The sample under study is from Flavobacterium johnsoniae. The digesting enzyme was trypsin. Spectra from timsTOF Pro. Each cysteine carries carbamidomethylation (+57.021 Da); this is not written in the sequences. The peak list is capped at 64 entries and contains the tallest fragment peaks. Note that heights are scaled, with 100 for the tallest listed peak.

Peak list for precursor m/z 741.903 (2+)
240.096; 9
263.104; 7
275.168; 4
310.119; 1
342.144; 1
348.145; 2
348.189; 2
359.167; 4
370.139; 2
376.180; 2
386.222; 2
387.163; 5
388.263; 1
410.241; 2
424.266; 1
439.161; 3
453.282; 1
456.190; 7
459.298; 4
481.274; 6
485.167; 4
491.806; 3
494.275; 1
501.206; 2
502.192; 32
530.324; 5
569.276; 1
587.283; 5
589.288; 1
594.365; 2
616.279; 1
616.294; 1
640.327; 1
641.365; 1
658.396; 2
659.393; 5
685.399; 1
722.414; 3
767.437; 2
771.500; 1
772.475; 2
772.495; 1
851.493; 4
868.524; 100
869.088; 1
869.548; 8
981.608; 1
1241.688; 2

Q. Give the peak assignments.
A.
| m/z | ion |
|---|---|
| 275.168 | y3 |
| 388.263 | y4 |
| 459.298 | y5 |
| 530.324 | y6 |
| 658.396 | y7 |
| 868.524 | y9 |
| 981.608 | y10 |
| 240.096 | b2 |
| 387.163 | b3 |
| 502.192 | b4 |
| 641.365 | y7-NH3 |
| 851.493 | y9-NH3 |
| 370.139 | b3-NH3 |
| 485.167 | b4-NH3 |
| 359.167 | a3 |
| 263.104 | int FD |
| 410.241 | int PIQA |
| 481.274 | int PIQAA |

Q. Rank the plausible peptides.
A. (pyro)-QQFDIPIQAAIGAK
Confidence: almost certain, 99%

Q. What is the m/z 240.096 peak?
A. That's b2 at m/z 240.096, in other words the first 2 residues (QQ), charge 1+.